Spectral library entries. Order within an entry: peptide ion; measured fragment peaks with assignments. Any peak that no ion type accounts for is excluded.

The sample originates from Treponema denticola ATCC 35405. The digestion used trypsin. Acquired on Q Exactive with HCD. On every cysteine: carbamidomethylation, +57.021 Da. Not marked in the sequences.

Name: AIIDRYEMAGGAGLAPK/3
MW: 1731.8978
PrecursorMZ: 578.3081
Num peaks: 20
129.102 50 y1-H2O
130.086 11 y1-NH3
136.076 76 imm. Y
147.113 29 y1
157.134 96 a2
169.097 7 int. AP
185.129 24 b2
226.155 21 y2-H2O
244.166 100 y2
315.202 23 y3
485.307 12 y5
613.367 7 y7
670.390 19 y8
741.432 10 y9
774.891 8 y15++
833.453 16 a7
861.449 35 b7
992.489 9 b8
1277.633 22 a13
1305.629 15 b13
Posterior probability: 99%

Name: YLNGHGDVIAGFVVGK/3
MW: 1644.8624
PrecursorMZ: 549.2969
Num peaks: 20
120.081 56 imm. F
129.103 54 y1-H2O
130.087 17 y1-NH3
136.076 100 imm. Y
147.113 30 y1
172.072 13 int. NG
186.124 10 y2-H2O
204.135 36 y2
205.097 8 int. GF
228.134 9 int. LN
249.160 27 a2
276.134 17 int. AGF
303.203 33 y3
304.166 11 int. GFV
375.204 12 int. AGFV
402.272 10 y4
606.363 14 y6
677.401 17 y7
757.327 24 b7
856.393 15 b8
Posterior probability: 99%

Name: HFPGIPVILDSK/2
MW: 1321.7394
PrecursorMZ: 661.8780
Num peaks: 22
120.081 28 imm. F
129.102 32 y1-H2O
130.086 12 y1-NH3
147.113 15 y1
155.082 12 int. PG
169.134 17 int. PV-CO
197.129 26 int. PV
234.145 18 y2
257.140 100 a2
268.166 16 int. PGI
285.135 70 b2
310.213 29 int. IPV
349.172 8 y3
365.218 7 int. PGIP
423.297 7 int. IPVI
462.256 11 y4
464.288 14 int. PGIPV
538.325 13 int. PVILD
575.341 12 y5
577.372 10 int. PGIPVI
771.461 26 y7
1038.619 12 y10
Posterior probability: 99%

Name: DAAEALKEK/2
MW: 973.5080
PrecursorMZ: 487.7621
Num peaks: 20
129.102 100 y1-H2O
130.086 30 y1-NH3
147.113 35 y1
159.077 56 a2
173.092 11 int. AE-CO
187.072 44 b2
201.087 18 int. AE
242.186 10 int. LK
258.109 9 b3
258.146 10 y2-H2O
272.125 14 int. AAE
276.156 9 y2
350.206 6 y6-H2O++
371.229 6 int. LKE
404.252 12 y3
442.267 7 int. EALK
517.336 7 y4
588.373 15 y5
717.416 10 y6
788.453 9 y7
Posterior probability: 99%

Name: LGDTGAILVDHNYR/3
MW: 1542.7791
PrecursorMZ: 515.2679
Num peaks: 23
143.118 15 a2
159.077 24 int. TG
171.113 23 b2
175.119 33 y1
199.072 17 int. DT-H2O
217.082 10 int. DT
230.114 29 int. TGA
242.150 16 int. GAI
252.110 11 int. HN
253.093 10 int. DH
256.093 25 int. GDT-H2O
274.102 19 int. GDT
286.139 9 b3
331.125 24 int. GDTG
345.141 13 int. DTGA
452.224 14 y3
572.257 9 y4-NH3
589.285 100 y4
704.312 39 y5
803.380 44 y6
916.465 50 y7
1029.546 15 y8
1030.556 15 y8 isotope
Posterior probability: 99%

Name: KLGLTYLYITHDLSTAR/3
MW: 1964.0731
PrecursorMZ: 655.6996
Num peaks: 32
136.076 100 imm. Y
143.118 15 int. LG-CO
158.093 10 y1-NH3
171.113 16 int. LG
175.119 40 y1
224.176 13 b2-H2O
237.124 24 int. TY-CO
239.114 14 int. TH
242.187 14 b2
249.163 23 int. YL-CO
253.094 15 int. HD
254.150 22 int. GLT-H2O
265.119 28 int. TY
272.161 25 int. GLT
277.154 19 int. YL
354.141 10 int. THD
360.192 10 int. LTY-H2O
378.203 19 int. LTY
400.207 27 y7++
417.213 21 y4-NH3
434.237 19 y4
450.731 12 y8++
530.298 12 y5-NH3
547.321 74 y5
662.347 55 y6
676.407 11 b6
789.489 14 b7
799.407 42 y7
900.454 63 y8
1013.540 34 y9
1176.603 40 y10
1289.688 17 y11
Posterior probability: 99%